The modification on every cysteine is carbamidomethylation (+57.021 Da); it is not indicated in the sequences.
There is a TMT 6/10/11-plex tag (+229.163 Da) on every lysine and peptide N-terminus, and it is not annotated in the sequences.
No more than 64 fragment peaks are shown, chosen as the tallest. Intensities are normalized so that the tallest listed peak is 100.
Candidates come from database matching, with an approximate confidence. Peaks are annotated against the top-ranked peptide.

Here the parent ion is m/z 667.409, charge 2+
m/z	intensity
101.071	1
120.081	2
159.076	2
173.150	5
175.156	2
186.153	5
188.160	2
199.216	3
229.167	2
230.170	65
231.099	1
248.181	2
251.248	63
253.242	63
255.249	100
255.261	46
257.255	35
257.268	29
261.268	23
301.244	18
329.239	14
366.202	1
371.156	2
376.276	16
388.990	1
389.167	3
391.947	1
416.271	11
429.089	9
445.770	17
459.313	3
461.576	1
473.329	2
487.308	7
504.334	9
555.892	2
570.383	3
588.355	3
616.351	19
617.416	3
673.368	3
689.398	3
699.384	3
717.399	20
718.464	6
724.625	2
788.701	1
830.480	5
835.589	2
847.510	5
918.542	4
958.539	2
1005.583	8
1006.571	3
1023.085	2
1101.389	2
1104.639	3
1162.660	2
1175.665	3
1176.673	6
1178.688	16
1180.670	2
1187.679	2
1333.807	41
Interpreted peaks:
| m/z | ion |
|---|---|
| 101.071 | imm Q |
| 230.170 | tag ion |
| 301.244 | a1+ |
| 329.239 | b1+ |
| 376.276 | y1+ |
| 389.167 | internal-SAET |
| 416.271 | b2+ |
| 459.313 | a3+ |
| 487.308 | b3+ |
| 504.334 | y2+ |
| 588.355 | a4+ |
| 616.351 | b4+ |
| 617.416 | y3+ |
| 699.384 | b5-H2O+ |
| 717.399 | b5+ |
| 718.464 | y4+ |
| 830.480 | b6+ |
| 847.510 | y5+ |
| 918.542 | y6+ |
| 958.539 | b7+ |
| 1005.583 | y7+ |
| 1333.807 | parent+ |
Assignment: VSAETIQK
Confidence: high, 99%
Explained intensity: 36% | Backbone bonds with an ion: 7 of 7 | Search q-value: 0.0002 | Order not shown by the fragments: none

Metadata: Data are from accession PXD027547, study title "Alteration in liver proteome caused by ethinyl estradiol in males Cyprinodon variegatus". In terms of species, the sample is from Cyprinodon variegatus. Sample conditions: run type: fraction series; material: liver; sex: male; TMT mix: 5 ethinyl estradiol 100 ng/L pools and 5 solvent control (DMSO) pools; time: 7 days exposure. The enzyme used for digestion was trypsin. Spectrometer: LTQ Orbitrap Elite.